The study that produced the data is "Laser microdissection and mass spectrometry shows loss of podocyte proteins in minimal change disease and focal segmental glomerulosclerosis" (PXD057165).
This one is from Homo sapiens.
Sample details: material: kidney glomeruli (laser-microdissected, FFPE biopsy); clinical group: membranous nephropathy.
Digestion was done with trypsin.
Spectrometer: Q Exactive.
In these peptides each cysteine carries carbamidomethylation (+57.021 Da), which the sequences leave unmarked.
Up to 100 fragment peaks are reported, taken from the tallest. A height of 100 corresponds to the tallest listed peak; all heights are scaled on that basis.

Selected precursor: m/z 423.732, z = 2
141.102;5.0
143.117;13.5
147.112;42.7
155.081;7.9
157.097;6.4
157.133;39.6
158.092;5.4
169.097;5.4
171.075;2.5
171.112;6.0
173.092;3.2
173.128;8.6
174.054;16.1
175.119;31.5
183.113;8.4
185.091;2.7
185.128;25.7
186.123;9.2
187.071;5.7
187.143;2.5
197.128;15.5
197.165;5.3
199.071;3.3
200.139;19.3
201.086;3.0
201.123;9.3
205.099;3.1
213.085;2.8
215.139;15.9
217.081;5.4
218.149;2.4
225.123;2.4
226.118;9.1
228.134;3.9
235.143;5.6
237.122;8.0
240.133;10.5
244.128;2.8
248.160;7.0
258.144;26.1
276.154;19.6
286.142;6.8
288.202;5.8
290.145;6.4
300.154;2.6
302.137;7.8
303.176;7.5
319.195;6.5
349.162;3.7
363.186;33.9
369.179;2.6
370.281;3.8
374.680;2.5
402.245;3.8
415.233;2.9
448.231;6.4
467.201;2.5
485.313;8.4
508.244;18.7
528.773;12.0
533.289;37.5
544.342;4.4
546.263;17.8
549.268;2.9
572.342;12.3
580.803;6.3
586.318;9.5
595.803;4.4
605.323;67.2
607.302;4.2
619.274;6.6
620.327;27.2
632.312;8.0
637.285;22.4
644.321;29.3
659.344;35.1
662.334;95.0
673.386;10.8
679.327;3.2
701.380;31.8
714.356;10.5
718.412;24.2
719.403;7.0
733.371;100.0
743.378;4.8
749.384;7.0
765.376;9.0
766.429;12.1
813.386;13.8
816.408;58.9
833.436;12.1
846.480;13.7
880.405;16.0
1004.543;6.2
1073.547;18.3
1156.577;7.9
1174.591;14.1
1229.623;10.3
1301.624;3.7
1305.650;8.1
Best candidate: LAEGISEK (prob. 0.95)
Modifications: none; Formula: C36H63N9O14; Calculated monoisotopic mass: 845.4494 Da; Share of listed intensity explained: 33%; Cleavages seen: 6 of 7; Neutral mass: 845.449 Da; Order taken from the database: G4-I5
Ion assignments: y1 at 147.112 | y2 at 276.154 | y3 at 363.186 | y5 at 533.289 | y6 at 662.334 | y7 at 733.371 | b2 at 185.128 | y2-H2O at 258.144 | y6-H2O at 644.321 | a2 at 157.133 | internal-EGI at 300.154